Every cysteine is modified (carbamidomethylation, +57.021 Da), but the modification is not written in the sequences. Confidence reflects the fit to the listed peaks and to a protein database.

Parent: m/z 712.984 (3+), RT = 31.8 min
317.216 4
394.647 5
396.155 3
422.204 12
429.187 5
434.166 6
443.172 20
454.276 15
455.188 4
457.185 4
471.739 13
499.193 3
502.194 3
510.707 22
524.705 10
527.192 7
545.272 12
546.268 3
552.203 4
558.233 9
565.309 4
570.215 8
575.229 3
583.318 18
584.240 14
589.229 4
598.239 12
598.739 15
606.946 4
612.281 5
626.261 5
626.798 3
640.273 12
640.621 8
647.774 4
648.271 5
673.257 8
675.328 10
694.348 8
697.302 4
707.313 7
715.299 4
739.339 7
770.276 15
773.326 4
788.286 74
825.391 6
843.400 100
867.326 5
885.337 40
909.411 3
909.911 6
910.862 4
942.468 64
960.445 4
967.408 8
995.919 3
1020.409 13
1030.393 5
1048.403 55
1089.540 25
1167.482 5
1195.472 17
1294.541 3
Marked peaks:
317.216	y3
454.276	y4
583.318	y5
843.400	y7
422.204	y7++
942.468	y8
471.739	y8++
1089.540	y9
545.272	y9++
626.798	y10++
675.328	y11++
909.411	y15++
457.185	b4
558.233	b5
673.257	b6
788.286	b7
394.647	b7++
885.337	b8
443.172	b8++
1048.403	b9
524.705	b9++
1195.472	b10
598.239	b10++
1294.541	b11
647.774	b11++
910.862	b15++
967.408	b16++
995.919	b17++
565.309	y5-H2O
694.348	y6-H2O
825.391	y7-H2O
770.276	b7-H2O
867.326	b8-H2O
434.166	b8-H2O++
1030.393	b9-H2O
589.229	b10-H2O++
429.187	a4
1020.409	a9
1167.482	a10
707.313	p-NH3+++
455.188	internal THTD
527.192	internal MEEH
598.739	b10++ iso1
648.271	b11++ iso1
909.911	y15++ iso1
Peptide: SMTHTDDPYFVMEEHLGK [high, 99%]
Calculated monoisotopic mass: 2135.9292 Da
Bonds covered: 14 of 17
Measured neutral mass: 2135.930 Da
Residues whose order the peaks leave open: S1-T3, M12-E13

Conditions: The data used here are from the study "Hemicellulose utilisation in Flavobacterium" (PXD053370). The analysed material came from Flavobacterium sp. F52. Cultures harvested at mid-late growth, lysed by boiling in LDS buffer, single SDS-PAGE gel band excised, reduced/alkylated, trypsin digested; nanoLC-ESI-MS/MS on Orbitrap Fusion, 60 min gradient, 25 cm column; MaxQuant LFQ. Sample details: strain: DSM2064 (UW101); material: whole cells; medium: minimal A medium with xyloglucan. Protease: trypsin. Instrument for these spectra: Orbitrap Fusion.